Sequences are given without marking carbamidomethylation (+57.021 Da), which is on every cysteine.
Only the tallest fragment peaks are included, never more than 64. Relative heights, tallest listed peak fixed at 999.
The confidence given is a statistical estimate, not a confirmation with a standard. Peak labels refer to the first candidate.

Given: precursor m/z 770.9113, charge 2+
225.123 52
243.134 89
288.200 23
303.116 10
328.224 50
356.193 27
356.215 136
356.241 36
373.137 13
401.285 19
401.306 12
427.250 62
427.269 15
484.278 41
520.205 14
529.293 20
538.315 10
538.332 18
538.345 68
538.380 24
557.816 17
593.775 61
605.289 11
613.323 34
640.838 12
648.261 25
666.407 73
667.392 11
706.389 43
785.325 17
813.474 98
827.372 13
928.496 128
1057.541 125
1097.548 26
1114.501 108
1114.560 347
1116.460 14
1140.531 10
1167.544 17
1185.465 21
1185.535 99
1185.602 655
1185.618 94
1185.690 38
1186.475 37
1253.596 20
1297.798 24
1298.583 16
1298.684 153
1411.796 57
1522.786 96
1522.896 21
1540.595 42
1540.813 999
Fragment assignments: 225.123 (b2-18); 243.134 (b2); 288.200 (y2); 328.224 (a3); 356.215 (b3); 373.137 (int(AGED)); 401.285 (y3); 427.250 (b4); 484.278 (b5); 520.205 (int(EDFQ)); 538.345 (y4); 613.323 (b6); 640.838 (y11-18^2); 666.407 (y5); 706.389 (y12^2); 813.474 (y6); 928.496 (y7); 1057.541 (y8); 1097.548 (y9-17); 1114.560 (y9); 1140.531 (b10); 1185.602 (y10); 1253.596 (b11); 1298.684 (y11); 1411.796 (y12); 1540.813 (precursor)
Best hit: [+42.0106]-SLIAGEDFQHILR - 0.99
Modified residues: acetylation on the N-terminus | Mass error: +2.3 ppm | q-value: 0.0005 | Precursor neutral mass: 1539.808 Da | Residues whose order the peaks leave open: L12-R13

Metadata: The sample was prepared from Oryza sativa. The sample: strain: Zhonghua 11; genotype: pAct::DNR1-Flag transgenic; treatment: anti-Flag co-immunoprecipitation of DNR1-Flag; extract: anti-Flag immunoprecipitate, gel band. Proteins were subjected to digestion with trypsin. Data were collected with CID fragmentation on autoflex.